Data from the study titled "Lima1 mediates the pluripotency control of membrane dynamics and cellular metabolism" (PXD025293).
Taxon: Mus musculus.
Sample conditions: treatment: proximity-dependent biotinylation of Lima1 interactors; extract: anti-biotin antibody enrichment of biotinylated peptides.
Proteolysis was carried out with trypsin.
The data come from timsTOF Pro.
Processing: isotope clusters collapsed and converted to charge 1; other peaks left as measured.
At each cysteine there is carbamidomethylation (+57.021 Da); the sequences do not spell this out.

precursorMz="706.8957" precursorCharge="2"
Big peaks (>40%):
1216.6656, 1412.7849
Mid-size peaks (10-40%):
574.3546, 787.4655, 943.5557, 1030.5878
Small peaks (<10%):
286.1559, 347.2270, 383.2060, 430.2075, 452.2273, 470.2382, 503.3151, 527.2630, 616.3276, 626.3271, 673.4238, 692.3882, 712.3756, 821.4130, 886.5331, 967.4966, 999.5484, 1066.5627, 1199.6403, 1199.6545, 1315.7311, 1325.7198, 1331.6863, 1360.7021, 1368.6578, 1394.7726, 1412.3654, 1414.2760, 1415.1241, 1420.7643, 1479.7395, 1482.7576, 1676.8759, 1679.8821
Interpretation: PVWSGVNVAGVSLK 99%
Mods: none | Monoisotopic mass: 1411.7823 Da | Precursor error: -3.9 ppm | Matched intensity: 87% | Backbone bonds with an ion: 11 of 13 | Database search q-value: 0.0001 | Source protein: L-lactate dehydrogenase A chain (Ldha, P06151) | Location: 199-212 | Taxon: Mus musculus | Cleavage: one end was not made by the enzyme
Fragment matches:
- internal-VW, 286.1559
- y3, 347.2270
- b3, 383.2060
- internal-VWSG, 430.2075
- b4-H2O, 452.2273
- b4, 470.2382
- y5, 503.3151
- b5, 527.2630
- y6, 574.3546
- b6, 626.3271
- y7, 673.4238
- y8, 787.4655
- y9, 886.5331
- y10, 943.5557
- b10, 967.4966
- y11, 1030.5878
- b11, 1066.5627
- y12-NH3, 1199.6403
- y12, 1216.6656
- y13, 1315.7311
- parent, 1412.7849